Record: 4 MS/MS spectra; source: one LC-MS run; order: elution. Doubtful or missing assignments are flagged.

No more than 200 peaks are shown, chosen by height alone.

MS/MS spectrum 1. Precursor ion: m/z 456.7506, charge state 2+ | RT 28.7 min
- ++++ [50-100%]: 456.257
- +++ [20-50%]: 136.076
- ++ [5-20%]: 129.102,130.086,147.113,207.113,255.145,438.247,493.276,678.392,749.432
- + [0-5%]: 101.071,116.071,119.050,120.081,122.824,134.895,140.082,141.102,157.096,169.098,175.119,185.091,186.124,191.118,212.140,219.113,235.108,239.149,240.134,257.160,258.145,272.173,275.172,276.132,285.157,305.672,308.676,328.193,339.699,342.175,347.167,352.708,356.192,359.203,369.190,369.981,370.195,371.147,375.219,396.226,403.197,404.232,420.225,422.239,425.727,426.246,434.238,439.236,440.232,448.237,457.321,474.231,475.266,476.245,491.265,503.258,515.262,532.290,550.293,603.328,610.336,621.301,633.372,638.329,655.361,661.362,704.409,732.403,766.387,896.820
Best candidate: YAK[+57.0215]AFQK
Certainty: fairly high
Molecular formula: C43H65N11O11 | Precursor error: +0.2 ppm | Explained intensity: 42% | Precursor neutral mass: 911.487 Da
Annotated peaks: 136.08 immonium Y, 129.10 y1-18, 678.39 y5, 749.43 y6, 207.11 a2, 147.11 y1, 493.28 y4, 130.09 y1-17, 375.22 y6^2+, 422.24 y3, 491.27 b4, 101.07 immonium Q, 638.33 b5, 339.70 y5^2+, 235.11 b2, 257.16 y2-18, 258.15 y2-17, 420.23 b3, 403.20 b3-17, 732.40 y6-17, 275.17 y2, 448.24 p-17^2+, 610.34 a5, 120.08 immonium F, 474.23 b4-17, 532.29 int K[+57.0215]AFQ, 475.27 y4-18, 766.39 b6, 404.23 y3-18, 219.11 int AF, 191.12 int AF-28, 661.36 y5-17, 621.30 b5-17, 476.25 y4-17

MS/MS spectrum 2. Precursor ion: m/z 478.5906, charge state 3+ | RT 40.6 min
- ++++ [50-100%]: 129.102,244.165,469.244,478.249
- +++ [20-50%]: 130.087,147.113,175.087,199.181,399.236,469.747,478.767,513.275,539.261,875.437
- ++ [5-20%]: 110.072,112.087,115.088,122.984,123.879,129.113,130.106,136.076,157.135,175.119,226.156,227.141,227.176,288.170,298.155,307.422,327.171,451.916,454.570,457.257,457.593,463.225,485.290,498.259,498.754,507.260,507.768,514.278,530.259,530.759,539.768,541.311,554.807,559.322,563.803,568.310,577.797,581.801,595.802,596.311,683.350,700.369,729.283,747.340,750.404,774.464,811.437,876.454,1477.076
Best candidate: RIENM[+15.9949]SKW[+15.9949]LPK
Certainty: fairly high
Molecular formula: C63H104N18O18S | Precursor error: +0.2 ppm | Explained intensity: 47% | Precursor neutral mass: 1432.750 Da
Annotated peaks: 129.10 y1-18, 244.17 y2, 513.28 b4, 147.11 y1, 875.44 b7, 539.26 b8^2+, 130.09 y1-17, 399.24 b3, 226.16 y2-18, 811.44 b7-64, 457.26 p-64^3+, 747.34 b6, 541.31 y4-18, 514.28 b4 isotope, 595.80 b9^2+, 112.09 immonium R-17, 559.32 y4, 129.11 a1, 683.35 b6-64, 530.26 b8-18^2+, 539.77 b8^2+ isotope, 130.11 y1-18 isotope, 596.31 b5-64, 457.59 p-64^3+ isotope, 227.14 y2-17, 774.46 y6

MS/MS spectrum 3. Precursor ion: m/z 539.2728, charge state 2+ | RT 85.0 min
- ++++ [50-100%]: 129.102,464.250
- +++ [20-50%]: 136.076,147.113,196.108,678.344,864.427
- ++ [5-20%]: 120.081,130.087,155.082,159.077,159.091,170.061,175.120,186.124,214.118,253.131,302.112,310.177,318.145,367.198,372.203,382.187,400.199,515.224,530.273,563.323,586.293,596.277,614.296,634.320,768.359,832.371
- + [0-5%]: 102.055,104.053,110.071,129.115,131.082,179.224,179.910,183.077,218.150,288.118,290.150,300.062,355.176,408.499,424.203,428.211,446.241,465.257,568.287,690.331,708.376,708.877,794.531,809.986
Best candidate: [+27.9949]-GKWDVPGYK
Certainty: fairly high
Molecular formula: C51H72N12O14 | Precursor error: +1.8 ppm | Explained intensity: 80% | Precursor neutral mass: 1076.531 Da
Annotated peaks: 464.25 y4, 129.10 y1-18, 864.43 y7, 678.34 y6, 136.08 immonium Y, 196.11 b2-18, 147.11 y1, 159.09 immonium W, 563.32 y5, 372.20 a3, 515.22 b4, 214.12 b2, 310.18 y2, 130.09 y1-17, 186.12 a2, 367.20 y3, 614.30 b5, 302.11 int WD, 400.20 b3, 596.28 b5-18, 318.15 int PGY, 768.36 b7, 155.08 int PG, 382.19 b3-18, 530.27 p-18^2+, 465.26 y4 isotope, 424.20 y7-17^2+, 446.24 y4-18

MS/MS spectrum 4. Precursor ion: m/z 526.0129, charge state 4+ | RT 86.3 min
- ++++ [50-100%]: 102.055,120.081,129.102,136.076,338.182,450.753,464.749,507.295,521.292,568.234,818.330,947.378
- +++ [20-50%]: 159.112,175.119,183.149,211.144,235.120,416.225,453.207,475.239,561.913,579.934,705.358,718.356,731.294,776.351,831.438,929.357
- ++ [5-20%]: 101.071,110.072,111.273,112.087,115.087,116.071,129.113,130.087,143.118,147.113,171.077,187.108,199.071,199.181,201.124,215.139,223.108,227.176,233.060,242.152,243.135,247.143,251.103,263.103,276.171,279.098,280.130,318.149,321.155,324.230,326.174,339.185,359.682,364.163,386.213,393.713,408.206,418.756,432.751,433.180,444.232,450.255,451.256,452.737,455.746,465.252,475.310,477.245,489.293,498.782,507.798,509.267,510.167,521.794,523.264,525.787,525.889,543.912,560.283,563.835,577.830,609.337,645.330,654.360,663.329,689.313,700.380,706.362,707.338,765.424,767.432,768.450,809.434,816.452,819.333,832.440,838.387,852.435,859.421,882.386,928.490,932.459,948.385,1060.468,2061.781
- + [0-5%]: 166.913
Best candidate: KGTMK[+57.0215]DPIIIESYDDYR
Certainty: low
Next best: KGTM[+57.0215]KDPIIIESYDDYR [very low]; K[+57.0215]GTMKDPIIIESYDDYR [very low]
The doubt is over which residue is modified.
Precursor neutral mass: 2100.022 Da
Annotated peaks (top candidate): 464.75 b8^2+, 521.29 b9^2+, 136.08 immonium Y, 338.18 y2, 818.33 y6, 568.23 y4, 947.38 y7, 102.06 immonium E, 718.36 b6, 731.29 y5, 453.21 y3, 929.36 y7-18, 175.12 y1, 359.68 b6^2+, 521.79 b9^2+ isotope, 408.21 b7^2+, 465.25 b8^2+ isotope, 1060.47 y8, 819.33 y6 isotope, 455.75 b8-18^2+, 577.83 b10^2+, 928.49 b8, 948.39 y7 isotope, 339.19 y2 isotope, 129.11 immonium R, 112.09 immonium R-17, 321.16 y2-17, 324.23 int PII

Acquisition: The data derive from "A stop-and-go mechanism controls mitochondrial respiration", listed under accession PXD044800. This sample is of Saccharomyces cerevisiae origin. Sample conditions: material: mitochondria. Digestion of the proteins employed trypsin. MS used: Orbitrap Exploris 480.